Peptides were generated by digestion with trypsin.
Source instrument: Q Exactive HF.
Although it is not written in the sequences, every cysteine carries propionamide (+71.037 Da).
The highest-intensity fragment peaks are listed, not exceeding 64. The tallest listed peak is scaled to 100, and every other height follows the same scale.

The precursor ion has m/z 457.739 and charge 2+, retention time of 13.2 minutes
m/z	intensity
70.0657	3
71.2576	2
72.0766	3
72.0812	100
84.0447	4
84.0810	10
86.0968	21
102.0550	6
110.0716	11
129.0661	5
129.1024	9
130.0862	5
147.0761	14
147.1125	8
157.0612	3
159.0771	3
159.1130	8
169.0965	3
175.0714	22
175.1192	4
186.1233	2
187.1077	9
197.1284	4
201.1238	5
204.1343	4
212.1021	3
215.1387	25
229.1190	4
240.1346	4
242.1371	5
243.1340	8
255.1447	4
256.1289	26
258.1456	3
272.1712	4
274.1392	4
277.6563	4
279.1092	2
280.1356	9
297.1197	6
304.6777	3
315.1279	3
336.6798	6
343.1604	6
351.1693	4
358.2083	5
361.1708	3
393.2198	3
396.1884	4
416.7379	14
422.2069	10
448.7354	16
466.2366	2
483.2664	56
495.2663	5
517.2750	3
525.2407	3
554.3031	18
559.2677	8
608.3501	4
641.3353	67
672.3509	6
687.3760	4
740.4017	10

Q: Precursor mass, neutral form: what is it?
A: 913.463 Da, where the mass equals 2 times (m/z − 1.00728).

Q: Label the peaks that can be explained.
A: 175.1192 y1 +R; 272.1712 y2 +P; 483.2664 y4 +PN; 242.1371 y4++; 554.3031 y5 +A; 277.6563 y5++; 641.3353 y6 +S; 740.4017 y7 +V; 175.0714 b2 +SS; 274.1392 b3 +V; 361.1708 b4 +S; 255.1447 y2-NH3; 466.2366 y4-NH3; 157.0612 b2-H2O; 256.1289 b3-H2O; 343.1604 b4-H2O; 147.0761 a2; 448.7354 prec-H2O++; 159.0771 internal SA; 159.1130 internal SV-CO; 169.0965 internal AP; 187.1077 internal SV; 212.1021 internal PN; 240.1346 internal VSA-H2O; 258.1456 internal VSA; 70.0657 imm P; 72.0812 imm V

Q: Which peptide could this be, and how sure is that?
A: SSVSAPNPR
P(correct): 0.99
Other contenders: nothing close
Probably co-isolated: EILHAM[+15.9949]GK, charge 2, m/z 457.74; its peaks: 147.1125 y1; 204.1343 y2; 243.1340 b2; 351.1693 y3; 422.2069 y4; 559.2677 y5; 672.3509 y6